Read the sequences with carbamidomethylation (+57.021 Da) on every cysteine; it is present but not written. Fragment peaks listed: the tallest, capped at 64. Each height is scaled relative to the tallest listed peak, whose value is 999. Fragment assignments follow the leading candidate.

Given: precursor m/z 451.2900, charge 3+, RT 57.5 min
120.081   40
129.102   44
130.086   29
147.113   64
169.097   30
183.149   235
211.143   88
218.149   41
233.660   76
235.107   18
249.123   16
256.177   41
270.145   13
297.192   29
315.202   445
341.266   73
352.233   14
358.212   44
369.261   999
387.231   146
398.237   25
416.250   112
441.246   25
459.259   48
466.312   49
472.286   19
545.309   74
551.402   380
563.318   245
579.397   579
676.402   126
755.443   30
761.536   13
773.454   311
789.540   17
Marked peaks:
b2-NH3^2+: 120.08
y1-H2O: 129.10
y1-NH3: 130.09
y1: 147.11
internal PA: 169.10
internal LP-CO: 183.15
internal LP: 211.14
y2: 218.15
b4^2+: 233.66
internal FT: 249.12
b2: 256.18
internal TPA: 270.15
y3-H2O: 297.19
y3: 315.20
a3: 341.27
b3-NH3: 352.23
internal PIF: 358.21
b3: 369.26
y7^2+: 387.23
y4-H2O: 398.24
y4: 416.25
internal PIFT: 459.26
b4: 466.31
y5-H2O: 545.31
a5: 551.40
y5: 563.32
b5: 579.40
y6: 676.40
y7-H2O: 755.44
a7: 761.54
y7: 773.45
b7: 789.54
Proposed peptide: RVLPLPIFTPAK
Estimated probability: 0.90
Runners-up: none found
Chemical formula: C66H110N16O14
Calculated monoisotopic mass: 1350.8387 Da
Backbone bonds with an ion: 10 of 11
Protein match: Telethonin (TCAP, O15273)
Order not shown by the fragments: R1-V2

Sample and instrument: Sample: Homo sapiens. The data were collected using HCD fragmentation.